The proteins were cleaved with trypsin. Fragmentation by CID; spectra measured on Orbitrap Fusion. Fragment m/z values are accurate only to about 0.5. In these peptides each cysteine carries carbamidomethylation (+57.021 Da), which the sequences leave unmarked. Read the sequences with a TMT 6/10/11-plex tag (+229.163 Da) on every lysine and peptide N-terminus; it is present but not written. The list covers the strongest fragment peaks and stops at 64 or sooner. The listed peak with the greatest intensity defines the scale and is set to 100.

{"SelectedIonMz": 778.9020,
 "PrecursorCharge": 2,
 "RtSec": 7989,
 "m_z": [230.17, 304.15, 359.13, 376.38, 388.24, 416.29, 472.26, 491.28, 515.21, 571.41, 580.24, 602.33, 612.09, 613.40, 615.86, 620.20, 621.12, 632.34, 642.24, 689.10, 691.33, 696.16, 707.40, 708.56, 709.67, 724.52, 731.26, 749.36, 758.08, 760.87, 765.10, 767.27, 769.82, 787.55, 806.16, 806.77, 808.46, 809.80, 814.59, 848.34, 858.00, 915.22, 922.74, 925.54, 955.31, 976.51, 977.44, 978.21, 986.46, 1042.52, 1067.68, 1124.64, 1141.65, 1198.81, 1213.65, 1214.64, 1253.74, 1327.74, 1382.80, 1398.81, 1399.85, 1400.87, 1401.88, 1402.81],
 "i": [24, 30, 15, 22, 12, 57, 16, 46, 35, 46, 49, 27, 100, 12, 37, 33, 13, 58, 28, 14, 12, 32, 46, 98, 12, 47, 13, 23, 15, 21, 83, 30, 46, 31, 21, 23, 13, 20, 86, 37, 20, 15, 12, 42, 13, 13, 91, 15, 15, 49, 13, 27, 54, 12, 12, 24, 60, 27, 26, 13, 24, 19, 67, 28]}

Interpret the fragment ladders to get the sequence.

From precursor m/z 778.9020 and charge 2+, the neutral mass comes to 1555.789 Da.

Reading the y ions from the C-terminus, with water plus a proton (19.018) as the start:
y2 304.15: +285.13 = maybe E + R, or V + W; order not shown
y4 580.24: +276.09 = maybe E + F, or E + M(+15.99), or L/I + Y; order not shown
y6 808.46: +228.22 = maybe D + L/I, or E + V, or M + P, or N + N; order not shown
y7 955.31: +146.85 = F
y8 1042.52: +87.21 = S
y9 1141.65: +99.13 = V
Going from the last y ion to the whole peptide (MH+): 415.15 = W with the terminal +229.16

b ladder, starting at 1.007 for a proton, read from the N-terminus:
b1 416.29: +415.28 = W with the terminal +229.16
b2 515.21: +98.92 = V
b3 602.33: +87.12 = S
b4 749.36: +147.03 = F
b5 848.34: +98.98 = V
b6 977.44: +129.10 = E
b7 1124.64: +147.20 = F
b8 1253.74: +129.10 = E
b9 1382.80: +129.06 = E
From the end of the b ladder to the whole peptide (MH+, less water): 155.99 = R

matched_peptide = WVSFVEFEER; calculated_mass = 1555.787 Da.

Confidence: 99%
Assigned peaks:
m/z 977.44: b6+
m/z 1253.74: b8+
m/z 416.29: b1+
m/z 1141.65: y9+
m/z 580.24: y4+
m/z 1042.52: y8+
m/z 571.41: y9++
m/z 769.82: precursor-H2O++
m/z 848.34: b5+
m/z 515.21: b2+
m/z 304.15: y2+
m/z 1124.64: b7+
m/z 602.33: b3+
m/z 1382.80: b9+
m/z 749.36: b4+
m/z 808.46: y6+
m/z 955.31: y7+
m/z 731.26: b4-H2O+
m/z 388.24: a1+
m/z 691.33: y5-H2O+